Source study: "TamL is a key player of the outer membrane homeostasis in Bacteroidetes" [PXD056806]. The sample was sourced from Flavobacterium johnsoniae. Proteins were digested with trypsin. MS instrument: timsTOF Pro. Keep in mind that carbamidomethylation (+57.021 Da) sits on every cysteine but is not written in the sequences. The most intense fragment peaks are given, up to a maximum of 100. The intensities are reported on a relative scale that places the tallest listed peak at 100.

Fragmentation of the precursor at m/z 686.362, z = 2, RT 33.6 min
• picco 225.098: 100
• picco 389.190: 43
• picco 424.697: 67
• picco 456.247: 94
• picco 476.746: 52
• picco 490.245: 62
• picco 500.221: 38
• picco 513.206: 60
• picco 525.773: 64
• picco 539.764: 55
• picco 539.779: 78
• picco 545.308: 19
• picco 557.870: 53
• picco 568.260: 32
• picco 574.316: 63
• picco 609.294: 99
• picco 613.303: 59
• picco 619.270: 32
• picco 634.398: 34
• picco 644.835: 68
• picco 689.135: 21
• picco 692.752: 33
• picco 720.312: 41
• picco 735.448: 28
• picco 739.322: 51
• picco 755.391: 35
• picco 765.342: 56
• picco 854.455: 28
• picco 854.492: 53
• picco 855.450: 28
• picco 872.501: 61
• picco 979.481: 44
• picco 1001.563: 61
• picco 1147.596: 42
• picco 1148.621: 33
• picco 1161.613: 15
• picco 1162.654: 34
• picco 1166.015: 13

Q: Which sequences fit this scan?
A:
#1 SHFQHTAGLVFK	99%

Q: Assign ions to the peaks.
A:
634.398	y6
735.448	y7
872.501	y8
574.316	y10²⁺
225.098	b2
500.221	b4
979.481	b9
490.245	b9²⁺
539.779	b10²⁺
613.303	b11²⁺
854.492	y8-H2O
619.270	b5-H2O
720.312	b6-H2O
424.697	b8-H2O²⁺

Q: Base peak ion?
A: m/z: 225.098 | Ion: b2 | Description: the first 2 residues (SH), charge 1+

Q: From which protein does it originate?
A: Thrombospondin type 3 repeat-containing protein (SAMN05444388_109118, A0A1M5S404), residues 204 to 215; number of other genes with the same peptide: 1.

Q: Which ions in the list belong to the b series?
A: b2, b4, b9, b10 and b11.

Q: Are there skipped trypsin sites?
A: Zero.